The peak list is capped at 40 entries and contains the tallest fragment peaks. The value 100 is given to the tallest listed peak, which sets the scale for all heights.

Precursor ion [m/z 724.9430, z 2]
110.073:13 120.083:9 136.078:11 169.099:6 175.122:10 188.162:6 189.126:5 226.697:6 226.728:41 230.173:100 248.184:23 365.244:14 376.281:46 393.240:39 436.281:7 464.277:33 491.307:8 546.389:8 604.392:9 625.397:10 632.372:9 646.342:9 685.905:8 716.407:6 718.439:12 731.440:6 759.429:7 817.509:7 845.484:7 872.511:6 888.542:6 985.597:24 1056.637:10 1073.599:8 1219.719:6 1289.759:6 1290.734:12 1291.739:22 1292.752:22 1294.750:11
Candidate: [TMT6plex]-YAPAVNIDK[TMT6plex], probability 99%
Modified residues: a TMT 6/10/11-plex tag on the N-terminus and a TMT 6/10/11-plex tag on K9; Chemical formula: C61[13C]8H111N13[15N]2O18; Calculated monoisotopic mass: 1447.8441 Da; Error: +18.9 ppm; Share of listed intensity explained: 59%; Backbone bonds with an ion: 8 of 8; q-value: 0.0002; Residues whose order the peaks leave open: none
Interpreted peaks: 136.078 Y immonium | 169.099 int(AP) | 230.173 whole tag | 365.244 a1 | 376.281 y1 | 393.240 b1 | 436.281 a2 | 464.277 b2 | 491.307 y2 | 604.392 y3 | 632.372 b4 | 718.439 y4 | 731.440 b5 | 817.509 y5 | 845.484 b6 | 888.542 y6 | 985.597 y7 | 1056.637 y8 | 1073.599 b8

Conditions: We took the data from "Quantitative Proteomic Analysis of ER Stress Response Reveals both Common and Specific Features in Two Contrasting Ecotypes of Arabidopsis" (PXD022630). In terms of species, the sample is from Arabidopsis thaliana. Conditions of this sample: material: whole seedlings. Proteins were cut into peptides with trypsin. Peptides were fragmented with HCD and the spectra were recorded on Q Exactive.